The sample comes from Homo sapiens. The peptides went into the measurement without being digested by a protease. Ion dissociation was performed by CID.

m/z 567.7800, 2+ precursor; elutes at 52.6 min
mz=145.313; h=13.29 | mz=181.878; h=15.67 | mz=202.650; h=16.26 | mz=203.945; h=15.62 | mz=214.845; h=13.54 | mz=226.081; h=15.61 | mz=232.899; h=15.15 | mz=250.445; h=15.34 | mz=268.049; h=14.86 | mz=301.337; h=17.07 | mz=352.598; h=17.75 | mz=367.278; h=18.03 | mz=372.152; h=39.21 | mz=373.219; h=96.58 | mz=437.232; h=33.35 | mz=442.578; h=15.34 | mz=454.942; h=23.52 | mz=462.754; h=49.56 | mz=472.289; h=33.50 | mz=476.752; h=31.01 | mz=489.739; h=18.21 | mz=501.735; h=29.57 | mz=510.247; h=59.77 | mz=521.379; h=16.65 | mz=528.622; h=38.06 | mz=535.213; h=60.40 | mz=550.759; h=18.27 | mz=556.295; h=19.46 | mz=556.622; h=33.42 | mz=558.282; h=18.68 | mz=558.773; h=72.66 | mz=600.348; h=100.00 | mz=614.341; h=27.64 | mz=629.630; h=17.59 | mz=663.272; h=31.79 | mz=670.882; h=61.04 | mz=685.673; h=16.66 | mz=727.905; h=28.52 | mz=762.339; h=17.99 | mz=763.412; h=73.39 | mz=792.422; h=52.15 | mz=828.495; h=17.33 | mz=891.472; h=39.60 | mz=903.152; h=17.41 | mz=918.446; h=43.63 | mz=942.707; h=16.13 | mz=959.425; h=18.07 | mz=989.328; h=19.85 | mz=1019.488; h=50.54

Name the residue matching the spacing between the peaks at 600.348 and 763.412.
Gap: 163.064 | Match: tyrosine (Y) | Residue mass: 163.063

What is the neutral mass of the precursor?
With 1.00728 as the proton mass, (m/z − 1.00728) × 2 = 1133.545 Da.

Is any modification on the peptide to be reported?
No modifications to list.

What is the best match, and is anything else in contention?
- NEQYGAVRTP, probability 99%

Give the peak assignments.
[(600.348, "y6"), (373.219, "y3"), (763.412, "y7"), (558.773, "parent-H2O++"), (535.213, "b4"), (510.247, "b9++"), (1019.488, "b9"), (918.446, "b8"), (891.472, "y8"), (372.152, "b3"), (472.289, "y4"), (437.232, "y8-H2O++"), (663.272, "b6"), (501.735, "b9-NH3++"), (762.339, "b7"), (226.081, "b2-H2O")]

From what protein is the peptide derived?
RNA-binding protein 4B (RBM4B, Q9BQ04), residues 191 to 200; the same sequence is also encoded elsewhere (other genes: 1).

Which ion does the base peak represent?
What appears at m/z 600.348 is y6, namely the last 6 residues (GAVRTP), charge 1+.

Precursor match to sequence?
The mass error is -1.0 ppm, as the calculated m/z is 567.7805.